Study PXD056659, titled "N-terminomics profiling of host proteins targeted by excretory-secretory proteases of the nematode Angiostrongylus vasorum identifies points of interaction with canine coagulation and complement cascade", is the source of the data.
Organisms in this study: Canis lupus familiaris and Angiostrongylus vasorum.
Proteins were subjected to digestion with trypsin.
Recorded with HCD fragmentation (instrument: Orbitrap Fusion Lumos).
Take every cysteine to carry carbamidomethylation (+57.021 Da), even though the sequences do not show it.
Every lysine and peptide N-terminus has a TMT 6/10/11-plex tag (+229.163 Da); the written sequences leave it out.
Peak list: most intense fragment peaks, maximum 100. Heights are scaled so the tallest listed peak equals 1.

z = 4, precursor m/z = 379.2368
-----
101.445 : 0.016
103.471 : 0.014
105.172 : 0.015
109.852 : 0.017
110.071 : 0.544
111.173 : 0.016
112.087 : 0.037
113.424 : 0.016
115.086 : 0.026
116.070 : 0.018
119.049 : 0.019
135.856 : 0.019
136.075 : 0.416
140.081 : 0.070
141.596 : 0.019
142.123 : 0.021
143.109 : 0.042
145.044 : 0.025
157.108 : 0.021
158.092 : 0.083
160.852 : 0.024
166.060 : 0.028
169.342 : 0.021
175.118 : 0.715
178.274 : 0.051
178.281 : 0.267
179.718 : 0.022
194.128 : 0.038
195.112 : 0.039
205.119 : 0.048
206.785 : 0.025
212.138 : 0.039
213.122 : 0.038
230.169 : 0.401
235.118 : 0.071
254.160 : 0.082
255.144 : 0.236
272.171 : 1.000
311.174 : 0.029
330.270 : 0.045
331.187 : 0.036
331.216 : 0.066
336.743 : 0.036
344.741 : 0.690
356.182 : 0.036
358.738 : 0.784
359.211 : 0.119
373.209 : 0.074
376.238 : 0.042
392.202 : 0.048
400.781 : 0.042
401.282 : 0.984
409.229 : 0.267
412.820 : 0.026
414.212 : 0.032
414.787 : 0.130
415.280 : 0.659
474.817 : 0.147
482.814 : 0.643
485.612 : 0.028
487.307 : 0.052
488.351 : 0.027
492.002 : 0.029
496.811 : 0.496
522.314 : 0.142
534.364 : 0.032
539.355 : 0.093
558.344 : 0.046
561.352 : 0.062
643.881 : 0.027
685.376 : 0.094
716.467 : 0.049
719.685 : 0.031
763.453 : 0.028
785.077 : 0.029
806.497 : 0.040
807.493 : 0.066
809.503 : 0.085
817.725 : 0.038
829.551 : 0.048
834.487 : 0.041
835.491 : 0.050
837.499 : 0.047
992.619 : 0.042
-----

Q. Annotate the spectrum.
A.
  175.118 y1
  272.171 y2
  409.229 y3
  205.119 y3++
  522.314 y4
  685.376 y5
  359.211 b1
  716.467 b2
  358.738 b2++
  829.551 b3
  415.280 b3++
  992.619 b4
  496.811 b4++
  157.108 y1-H2O
  158.092 y1-NH3
  254.160 y2-H2O
  255.144 y2-NH3
  392.202 y3-NH3
  331.216 a1
  235.118 internal HP
  414.212 internal YIH
  110.071 imm. H
  112.087 imm. R-NH3
  136.075 imm. Y
  230.169 tag ion

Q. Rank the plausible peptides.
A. {"EKIYIHPR": 0.99}

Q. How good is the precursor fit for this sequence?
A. With a calculated m/z of 379.2368, the error comes to -0.1 ppm.

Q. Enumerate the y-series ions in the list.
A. y1, y2, y3, y4 and y5.